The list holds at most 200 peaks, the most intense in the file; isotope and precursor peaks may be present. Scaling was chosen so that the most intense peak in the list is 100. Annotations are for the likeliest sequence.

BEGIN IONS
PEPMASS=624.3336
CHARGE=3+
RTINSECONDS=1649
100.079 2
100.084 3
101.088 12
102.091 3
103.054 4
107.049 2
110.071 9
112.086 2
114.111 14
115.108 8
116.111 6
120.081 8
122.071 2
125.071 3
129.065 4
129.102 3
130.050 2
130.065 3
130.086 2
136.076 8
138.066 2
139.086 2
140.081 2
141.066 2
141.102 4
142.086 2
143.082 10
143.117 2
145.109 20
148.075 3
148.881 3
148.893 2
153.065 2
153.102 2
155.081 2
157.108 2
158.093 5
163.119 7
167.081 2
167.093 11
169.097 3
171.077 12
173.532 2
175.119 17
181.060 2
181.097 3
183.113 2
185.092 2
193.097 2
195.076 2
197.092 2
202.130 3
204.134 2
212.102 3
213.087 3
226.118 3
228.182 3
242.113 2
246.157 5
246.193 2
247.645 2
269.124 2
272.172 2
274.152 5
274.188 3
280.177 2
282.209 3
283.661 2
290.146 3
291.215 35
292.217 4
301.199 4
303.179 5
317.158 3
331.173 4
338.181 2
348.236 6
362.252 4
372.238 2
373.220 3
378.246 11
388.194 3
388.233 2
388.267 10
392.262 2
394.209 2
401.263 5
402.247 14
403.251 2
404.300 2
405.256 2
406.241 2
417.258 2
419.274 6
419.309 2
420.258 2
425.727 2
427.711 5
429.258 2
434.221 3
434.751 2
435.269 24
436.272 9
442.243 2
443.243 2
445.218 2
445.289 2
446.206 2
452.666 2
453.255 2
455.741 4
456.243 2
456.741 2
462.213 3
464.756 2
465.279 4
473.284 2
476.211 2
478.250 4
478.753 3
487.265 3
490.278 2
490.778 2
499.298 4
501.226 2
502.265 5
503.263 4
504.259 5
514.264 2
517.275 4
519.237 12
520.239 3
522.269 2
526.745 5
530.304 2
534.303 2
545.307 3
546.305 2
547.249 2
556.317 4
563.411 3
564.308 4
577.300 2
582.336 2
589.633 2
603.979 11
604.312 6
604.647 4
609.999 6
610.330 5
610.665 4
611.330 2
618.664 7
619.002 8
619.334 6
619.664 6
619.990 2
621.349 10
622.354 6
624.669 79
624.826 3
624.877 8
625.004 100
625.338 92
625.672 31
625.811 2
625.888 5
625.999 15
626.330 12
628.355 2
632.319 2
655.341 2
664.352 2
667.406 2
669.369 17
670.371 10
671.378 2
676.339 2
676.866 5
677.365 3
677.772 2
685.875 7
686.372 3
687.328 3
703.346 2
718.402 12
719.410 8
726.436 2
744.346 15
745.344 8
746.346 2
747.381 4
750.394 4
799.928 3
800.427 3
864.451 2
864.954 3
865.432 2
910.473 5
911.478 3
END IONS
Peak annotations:
m/z 291.215: y_1
m/z 435.269: y_3
m/z 145.109: tag ion
m/z 114.111: reporter ion
m/z 718.402: y_5
m/z 378.246: y_2
m/z 621.349: y_4
m/z 436.272: y_3 isotope
m/z 719.410: y_5 isotope
m/z 115.108: reporter ion
m/z 619.002: precursor-NH3^3+ isotope
m/z 618.664: precursor-NH3^3+
m/z 619.334: precursor-NH3^3+ 2nd isotope
m/z 622.354: y_4 isotope
m/z 619.664: precursor-NH3^3+ 3rd isotope
m/z 116.111: reporter ion
m/z 274.152: b_1
m/z 502.265: b_3
m/z 676.866: y_11-NH3^2+
m/z 246.157: a_1
m/z 292.217: y_1 isotope
m/z 478.250: b_7^2+
m/z 747.381: b_12^2+
m/z 373.220: b_2
m/z 274.188: y_1-NH3
m/z 434.221: b_6-NH3^2+
m/z 478.753: b_7^2+ isotope
m/z 677.365: y_11-NH3^2+ isotope
m/z 394.209: b_5^2+
m/z 112.086: Imm-R-NH3
m/z 417.258: y_3-H2O
m/z 577.300: b_9^2+
m/z 514.264: internal-VEER
Top hit: (+144.10)-EVEERPAPTPWGSK(+144.10) - firm
Theoretical neutral mass: 1869.9828 Da
Explained intensity: 21%
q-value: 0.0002
Source protein: Actin-related protein 2/3 complex subunit 1B (ARPC1B, O15143)
Position in protein: 175-188
Species: Homo sapiens
Neutral mass: 1869.979 Da

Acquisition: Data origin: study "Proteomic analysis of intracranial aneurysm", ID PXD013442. This one is from Homo sapiens. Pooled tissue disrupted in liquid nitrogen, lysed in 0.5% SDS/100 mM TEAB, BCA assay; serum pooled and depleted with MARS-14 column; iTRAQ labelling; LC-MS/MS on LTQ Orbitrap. Recorded for this sample: material: brain vessel tissue; groups in itraq mix: control and three intracranial aneurysm subgroups (pooled). Protease: trypsin. Instrument used: LTQ Orbitrap. Fragmentation used: HCD.